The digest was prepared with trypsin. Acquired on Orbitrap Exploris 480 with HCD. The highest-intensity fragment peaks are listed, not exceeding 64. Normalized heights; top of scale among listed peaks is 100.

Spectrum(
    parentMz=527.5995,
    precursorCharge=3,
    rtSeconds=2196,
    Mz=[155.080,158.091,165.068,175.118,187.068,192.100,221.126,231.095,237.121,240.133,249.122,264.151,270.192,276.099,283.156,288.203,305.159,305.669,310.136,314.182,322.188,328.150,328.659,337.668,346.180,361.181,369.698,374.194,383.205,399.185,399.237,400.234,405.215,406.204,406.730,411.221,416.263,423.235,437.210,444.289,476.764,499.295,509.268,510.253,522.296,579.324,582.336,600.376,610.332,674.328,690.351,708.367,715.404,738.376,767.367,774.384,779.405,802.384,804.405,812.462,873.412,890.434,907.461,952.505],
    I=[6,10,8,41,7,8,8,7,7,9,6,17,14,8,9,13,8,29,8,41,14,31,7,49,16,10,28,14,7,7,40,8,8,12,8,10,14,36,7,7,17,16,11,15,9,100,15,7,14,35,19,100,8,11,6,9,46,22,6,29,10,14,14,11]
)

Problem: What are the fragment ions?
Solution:
m/z 175.118: y1
m/z 322.188: y2
m/z 423.235: y3
m/z 579.324: y5
m/z 708.367: y6
m/z 779.405: y7
m/z 907.461: y8
m/z 270.192: b2
m/z 399.237: b3
m/z 264.151: b4++
m/z 674.328: b5
m/z 337.668: b5++
m/z 802.384: b6
m/z 158.091: y1-NH3
m/z 305.159: y2-NH3
m/z 406.204: y3-NH3
m/z 690.351: y6-H2O
m/z 890.434: y8-NH3
m/z 610.332: b5-CH4SO
m/z 328.659: b5-H2O++
m/z 221.126: int TF-CO
m/z 249.122: int TF
m/z 276.099: int QM(ox)
m/z 405.215: int GVTF

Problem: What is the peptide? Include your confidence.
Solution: RIEQM(ox)QAEGVTFR
Posterior probability: 99%

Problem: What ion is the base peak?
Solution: m/z 579.324 = y5; the last 5 residues (GVTFR), charge 1+.

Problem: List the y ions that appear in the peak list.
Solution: y1, y2, y3, y5, y6, y7 and y8.